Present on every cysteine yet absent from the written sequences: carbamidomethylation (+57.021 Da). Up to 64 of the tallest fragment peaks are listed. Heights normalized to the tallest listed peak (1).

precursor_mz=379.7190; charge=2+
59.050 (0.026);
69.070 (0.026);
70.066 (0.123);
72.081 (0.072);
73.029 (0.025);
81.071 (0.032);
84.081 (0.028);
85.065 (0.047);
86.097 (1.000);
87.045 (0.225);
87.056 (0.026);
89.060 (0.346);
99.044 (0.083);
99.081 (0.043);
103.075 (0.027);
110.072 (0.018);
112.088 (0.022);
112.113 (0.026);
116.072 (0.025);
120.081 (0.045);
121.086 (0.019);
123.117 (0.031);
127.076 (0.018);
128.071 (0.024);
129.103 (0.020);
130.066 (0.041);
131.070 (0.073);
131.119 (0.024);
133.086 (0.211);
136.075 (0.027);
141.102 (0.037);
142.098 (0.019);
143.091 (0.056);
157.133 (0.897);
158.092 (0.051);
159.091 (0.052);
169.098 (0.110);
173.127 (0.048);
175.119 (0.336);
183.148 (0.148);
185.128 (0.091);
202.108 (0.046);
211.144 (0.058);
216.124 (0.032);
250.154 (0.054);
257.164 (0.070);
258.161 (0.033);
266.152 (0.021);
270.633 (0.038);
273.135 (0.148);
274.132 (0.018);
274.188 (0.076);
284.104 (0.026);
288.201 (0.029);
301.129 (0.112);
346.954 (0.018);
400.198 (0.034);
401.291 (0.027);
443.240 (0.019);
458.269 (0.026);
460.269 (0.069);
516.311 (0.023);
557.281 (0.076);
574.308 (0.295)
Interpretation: LAGGVWR
Confidence in the match: 35%
Measured neutral mass: 757.423 Da
Peak identities: 86.097 immonium L/I; 157.133 a2; 175.119 y1; 574.308 y5; 185.128 b2; 557.281 y5-NH3; 72.081 immonium V; 460.269 y3; 159.091 immonium W; 158.092 y1-NH3; 400.198 internal GGVW; 112.088 immonium R-NH3; 443.240 y3-NH3

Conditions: In terms of species, the sample is from Mus musculus. Cortex lysed in 0.5% NP-40 buffer, anti-14-3-3θ immunoprecipitation on Dynabeads, SDS-PAGE lane cut into three molecular mass fractions, in-gel trypsin digestion, nanoLC-MS/MS on an Orbitrap Velos Pro, SEQUEST search. The sample: material: cerebral cortex; genotype: 14-3-3θ S232A knock-in; sex: male; time: 3 months of age; extract: anti-14-3-3θ immunoprecipitation. Digest: trypsin. The instrument in this experiment was LTQ Orbitrap Velos; ions were fragmented by HCD.